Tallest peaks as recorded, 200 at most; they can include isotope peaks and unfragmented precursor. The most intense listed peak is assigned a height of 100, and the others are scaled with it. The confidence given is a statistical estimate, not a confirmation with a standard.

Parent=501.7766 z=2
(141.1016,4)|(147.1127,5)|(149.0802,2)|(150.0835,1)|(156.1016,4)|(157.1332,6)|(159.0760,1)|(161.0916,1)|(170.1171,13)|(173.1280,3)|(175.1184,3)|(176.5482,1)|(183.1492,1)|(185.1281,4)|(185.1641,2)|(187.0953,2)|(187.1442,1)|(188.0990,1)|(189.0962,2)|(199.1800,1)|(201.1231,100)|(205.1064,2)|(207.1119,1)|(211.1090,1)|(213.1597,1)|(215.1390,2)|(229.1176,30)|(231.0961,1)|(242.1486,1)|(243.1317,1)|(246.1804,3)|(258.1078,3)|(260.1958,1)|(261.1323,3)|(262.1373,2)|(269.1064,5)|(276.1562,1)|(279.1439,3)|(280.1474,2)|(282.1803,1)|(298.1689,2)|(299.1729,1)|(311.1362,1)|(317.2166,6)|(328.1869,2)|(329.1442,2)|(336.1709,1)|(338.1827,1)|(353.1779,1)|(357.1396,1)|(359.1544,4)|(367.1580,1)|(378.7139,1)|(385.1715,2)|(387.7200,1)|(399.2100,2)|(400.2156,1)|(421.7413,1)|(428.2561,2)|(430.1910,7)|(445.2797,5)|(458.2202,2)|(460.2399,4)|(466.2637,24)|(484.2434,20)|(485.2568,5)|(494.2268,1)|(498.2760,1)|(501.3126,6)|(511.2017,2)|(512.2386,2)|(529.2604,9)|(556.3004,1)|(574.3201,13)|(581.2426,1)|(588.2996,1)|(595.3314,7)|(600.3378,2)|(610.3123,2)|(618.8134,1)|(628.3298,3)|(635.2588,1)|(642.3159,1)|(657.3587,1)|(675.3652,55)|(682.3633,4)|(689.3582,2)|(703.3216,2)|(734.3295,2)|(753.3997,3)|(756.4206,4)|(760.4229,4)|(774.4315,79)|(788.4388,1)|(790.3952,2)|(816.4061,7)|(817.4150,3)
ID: DIVTEQAVK (high)
Formula: C43H75N11O16; Monoisotopic mass: 1001.5393 Da; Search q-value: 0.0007; Measured neutral mass: 1001.539 Da; Order taken from the database: D1-I2
Peak identities: 147.11 = y1+ | 246.18 = y2+ | 317.22 = y3+ | 445.28 = y4+ | 574.32 = y5+ | 675.37 = y6+ | 338.18 = y6++ | 774.43 = y7+ | 387.72 = y7++ | 229.12 = b2+ | 328.19 = b3+ | 428.26 = y4-NH3+ | 556.30 = y5-H2O+ | 279.14 = y5-NH3++ | 657.36 = y6-H2O+ | 756.42 = y7-H2O+ | 378.71 = y7-H2O++ | 211.11 = b2-H2O+ | 201.12 = a2+ | 185.16 = internal-IV-CO | 213.16 = internal-IV | 231.10 = internal-TE | 258.11 = internal-EQ | 299.17 = internal-QAV | 311.14 = internal-EQA-H2O | 329.14 = internal-EQA | 359.15 = internal-TEQ | 430.19 = internal-TEQA | 458.22 = internal-VTEQ

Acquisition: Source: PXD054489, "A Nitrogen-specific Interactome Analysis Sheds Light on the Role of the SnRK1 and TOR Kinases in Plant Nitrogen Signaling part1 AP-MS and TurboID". Species of origin: Arabidopsis thaliana. Sample conditions: strain: PSB-D cell culture; material: cell suspension culture cells. Digestion was done with trypsin. Acquired on Q Exactive.